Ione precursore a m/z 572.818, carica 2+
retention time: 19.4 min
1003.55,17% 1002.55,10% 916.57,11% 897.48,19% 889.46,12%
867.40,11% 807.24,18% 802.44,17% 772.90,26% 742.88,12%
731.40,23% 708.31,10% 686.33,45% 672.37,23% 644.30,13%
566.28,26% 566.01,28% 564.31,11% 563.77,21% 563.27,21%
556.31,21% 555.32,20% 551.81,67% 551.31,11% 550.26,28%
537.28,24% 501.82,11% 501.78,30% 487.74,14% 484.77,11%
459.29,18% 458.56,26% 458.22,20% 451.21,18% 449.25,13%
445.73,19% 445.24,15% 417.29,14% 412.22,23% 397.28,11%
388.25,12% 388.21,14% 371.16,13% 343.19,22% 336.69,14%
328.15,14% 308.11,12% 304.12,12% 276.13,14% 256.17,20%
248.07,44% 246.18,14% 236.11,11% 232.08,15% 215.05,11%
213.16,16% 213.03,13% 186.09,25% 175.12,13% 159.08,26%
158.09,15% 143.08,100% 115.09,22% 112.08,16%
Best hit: [Carbamyl]-VLSAADKGNVK, 90%
Chemical formula: C48H85N15O17 | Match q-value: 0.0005 | Order not fixed by the main ion series: A5-N9, V10-K11
Explained peaks: 246.18: y2+ | 731.40: y7+ | 802.44: y8+ | 889.46: y9+ | 445.24: y9++ | 1002.55: y10+ | 501.78: y10++ | 143.08: b1+ | 256.17: b2+ | 343.19: b3+ | 115.09: a1+ | 564.31: precursor-NH3++

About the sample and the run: Biological source: Homo sapiens. Recorded for this sample: strain: HepaRG; material: differentiated HepaRG cells. Enzyme used for proteolysis: trypsin. Mass spectrometer: 6550 iFunnel Q-TOF LC/MS.